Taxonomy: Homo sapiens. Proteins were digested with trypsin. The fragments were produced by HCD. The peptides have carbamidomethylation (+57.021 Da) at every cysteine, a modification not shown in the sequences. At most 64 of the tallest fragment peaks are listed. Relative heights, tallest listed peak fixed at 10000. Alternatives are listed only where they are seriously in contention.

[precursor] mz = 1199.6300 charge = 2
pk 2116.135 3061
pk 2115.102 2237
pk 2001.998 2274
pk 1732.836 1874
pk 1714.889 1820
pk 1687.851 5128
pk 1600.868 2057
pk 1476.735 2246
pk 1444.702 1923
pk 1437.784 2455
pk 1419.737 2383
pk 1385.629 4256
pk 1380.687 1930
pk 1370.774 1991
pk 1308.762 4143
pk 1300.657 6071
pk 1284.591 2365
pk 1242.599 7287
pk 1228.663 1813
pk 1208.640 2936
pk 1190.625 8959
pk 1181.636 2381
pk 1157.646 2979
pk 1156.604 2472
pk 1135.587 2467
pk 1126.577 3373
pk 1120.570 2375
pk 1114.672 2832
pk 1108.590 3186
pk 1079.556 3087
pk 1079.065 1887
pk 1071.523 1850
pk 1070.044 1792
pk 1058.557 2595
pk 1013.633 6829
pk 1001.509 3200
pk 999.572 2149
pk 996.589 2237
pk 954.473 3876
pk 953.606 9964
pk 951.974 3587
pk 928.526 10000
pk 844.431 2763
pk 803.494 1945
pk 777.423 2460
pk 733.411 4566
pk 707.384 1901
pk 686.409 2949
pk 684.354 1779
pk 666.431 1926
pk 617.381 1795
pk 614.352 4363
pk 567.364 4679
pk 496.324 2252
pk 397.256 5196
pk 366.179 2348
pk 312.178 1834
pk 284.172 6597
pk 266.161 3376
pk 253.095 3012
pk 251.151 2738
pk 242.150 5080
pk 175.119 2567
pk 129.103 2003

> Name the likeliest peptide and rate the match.
LQLEAENYEGHTPLHVAVIHK (confidence 0.99)

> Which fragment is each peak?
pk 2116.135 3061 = ?
pk 2115.102 2237 = b(19)
pk 2001.998 2274 = b(18)
pk 1732.836 1874 = b(15)
pk 1714.889 1820 = y(15)
pk 1687.851 5128 = ?
pk 1600.868 2057 = y(14)
pk 1476.735 2246 = ?
pk 1444.702 1923 = ?
pk 1437.784 2455 = y(13)
pk 1419.737 2383 = ?
pk 1385.629 4256 = b(12)
pk 1380.687 1930 = ?
pk 1370.774 1991 = ?
pk 1308.762 4143 = y(12)
pk 1300.657 6071 = ?
pk 1284.591 2365 = b(11)
pk 1242.599 7287 = ?
pk 1228.663 1813 = ?
pk 1208.640 2936 = ?
pk 1190.625 8959 = precursor-H2O++
pk 1181.636 2381 = ?
pk 1157.646 2979 = ?
pk 1156.604 2472 = ?
pk 1135.587 2467 = ?
pk 1126.577 3373 = b(20)++
pk 1120.570 2375 = ?
pk 1114.672 2832 = y(10)
pk 1108.590 3186 = ?
pk 1079.556 3087 = ?
pk 1079.065 1887 = y(19)++
pk 1071.523 1850 = ?
pk 1070.044 1792 = y(19)-H2O++
pk 1058.557 2595 = ?
pk 1013.633 6829 = y(9)
pk 1001.509 3200 = b(18)++
pk 999.572 2149 = ?
pk 996.589 2237 = y(9)-NH3
pk 954.473 3876 = ?
pk 953.606 9964 = ?
pk 951.974 3587 = b(17)++
pk 928.526 10000 = ?
pk 844.431 2763 = ?
pk 803.494 1945 = y(7)
pk 777.423 2460 = ?
pk 733.411 4566 = ?
pk 707.384 1901 = ?
pk 686.409 2949 = ?
pk 684.354 1779 = b(6)
pk 666.431 1926 = y(6)
pk 617.381 1795 = PLHVAV internal
pk 614.352 4363 = ?
pk 567.364 4679 = y(5)
pk 496.324 2252 = y(4)
pk 397.256 5196 = y(3)
pk 366.179 2348 = ?
pk 312.178 1834 = ?
pk 284.172 6597 = y(2)
pk 266.161 3376 = y(2)-H2O
pk 253.095 3012 = ?
pk 251.151 2738 = LH internal
pk 242.150 5080 = b(2)
pk 175.119 2567 = ?
pk 129.103 2003 = y(1)-H2O

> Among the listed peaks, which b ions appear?
b2, b6, b11, b12, b15, b17, b18, b19 and b20.